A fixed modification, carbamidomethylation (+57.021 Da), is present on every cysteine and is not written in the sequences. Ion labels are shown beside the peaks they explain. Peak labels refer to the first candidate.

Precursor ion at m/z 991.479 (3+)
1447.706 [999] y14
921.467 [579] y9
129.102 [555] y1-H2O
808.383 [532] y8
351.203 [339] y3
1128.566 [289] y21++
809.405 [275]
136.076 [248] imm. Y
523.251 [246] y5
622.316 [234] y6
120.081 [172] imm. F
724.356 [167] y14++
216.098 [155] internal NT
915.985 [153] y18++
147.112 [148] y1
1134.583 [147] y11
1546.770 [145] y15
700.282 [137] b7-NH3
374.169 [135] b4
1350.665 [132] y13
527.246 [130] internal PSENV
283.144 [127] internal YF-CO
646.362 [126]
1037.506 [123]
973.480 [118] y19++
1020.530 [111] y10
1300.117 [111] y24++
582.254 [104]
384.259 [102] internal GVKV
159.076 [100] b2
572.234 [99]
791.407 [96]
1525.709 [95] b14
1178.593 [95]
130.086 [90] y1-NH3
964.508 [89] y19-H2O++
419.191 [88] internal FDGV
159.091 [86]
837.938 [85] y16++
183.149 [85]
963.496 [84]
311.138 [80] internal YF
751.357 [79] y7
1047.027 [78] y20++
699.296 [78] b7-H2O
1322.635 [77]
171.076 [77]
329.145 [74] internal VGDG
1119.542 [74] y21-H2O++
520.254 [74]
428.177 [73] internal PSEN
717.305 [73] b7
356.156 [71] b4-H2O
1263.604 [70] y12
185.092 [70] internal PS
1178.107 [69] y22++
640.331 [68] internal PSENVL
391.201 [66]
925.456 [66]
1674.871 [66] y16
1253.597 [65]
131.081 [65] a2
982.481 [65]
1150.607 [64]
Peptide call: ASNTS(+27.99)EVYFDGVKVPSENVLGEVGDGFK (85%); or something unlisted (15%)
Mods: formylation on S5
Intensity explained: 82%
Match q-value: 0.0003
Species: Mus musculus
Precursor neutral mass: 2971.415 Da

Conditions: This one is from Mus musculus. Recorded for this sample: genotype: wild type; material: heart; extract: integral membrane fraction (carbonate-extracted); time: adult. The peptides result from digestion with trypsin.